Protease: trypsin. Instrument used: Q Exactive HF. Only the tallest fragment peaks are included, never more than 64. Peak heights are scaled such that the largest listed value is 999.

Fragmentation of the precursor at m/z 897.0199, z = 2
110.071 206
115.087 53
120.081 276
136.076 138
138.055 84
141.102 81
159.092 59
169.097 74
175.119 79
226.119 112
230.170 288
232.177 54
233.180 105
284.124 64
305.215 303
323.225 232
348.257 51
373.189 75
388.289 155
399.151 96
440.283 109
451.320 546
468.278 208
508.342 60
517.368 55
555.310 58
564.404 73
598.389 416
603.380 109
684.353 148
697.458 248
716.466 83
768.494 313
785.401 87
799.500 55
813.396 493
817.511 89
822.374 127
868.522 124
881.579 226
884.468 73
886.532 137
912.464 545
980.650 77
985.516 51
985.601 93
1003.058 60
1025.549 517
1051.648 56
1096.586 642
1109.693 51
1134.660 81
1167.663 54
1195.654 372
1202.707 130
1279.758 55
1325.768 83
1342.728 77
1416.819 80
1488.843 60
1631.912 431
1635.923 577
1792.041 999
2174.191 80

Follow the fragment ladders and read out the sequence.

The precursor ion at m/z 897.0199 carries charge 2+, so its neutral mass is 1792.025 Da.

We read the y series from the C-terminus, starting from water plus a proton (19.018):
y1 451.320: +432.302 = K(+304.21)
y2 598.389: +147.069 = F
y3 697.458: +99.069 = V
y4 768.494: +71.036 = A
y5 881.579: +113.085 = L/I
y6 980.650: +99.071 = V
y7 1109.693: +129.043 = E
y9 1325.768: +216.075 = a gap that may be D + T, or E + S (this step gives no order)
The gap from the last y ion to the whole peptide (MH+) is 467.26, which corresponds to Y with the terminal +304.21

b-ion ladder, read starting at the N-terminus, from a single proton (1.007):
b1 468.278: +467.271 = Y with the terminal +304.21
b2 555.310: +87.032 = S
b3 684.353: +129.043 = E
b4 813.396: +129.043 = E
b5 912.464: +99.068 = V
b6 1025.549: +113.085 = L/I
b7 1096.586: +71.037 = A
b8 1195.654: +99.068 = V
b9 1342.728: +147.074 = F
Subtracting water and the last b ion from MH+: 432.29 = K(+304.21)

Answer: the peptide is (+304.21)-YSEEVLAVFK(+304.21), with calculated mass 1792.027 Da. Telling L from I takes more than these masses.

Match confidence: 0.99
Peak annotations: y1 451.320; y2 598.389; y3 697.458; y4 768.494; y5 881.579; y6 980.650; y7 1109.693; y9 1325.768; b1 468.278; b2 555.310; b3 684.353; b4 813.396; b5 912.464; b6 1025.549; b7 1096.586; b8 1195.654; b9 1342.728; a1 440.283; a4 785.401; a5 884.468; a8 1167.663; immonium F 120.081; immonium Y 136.076; tag ion 305.215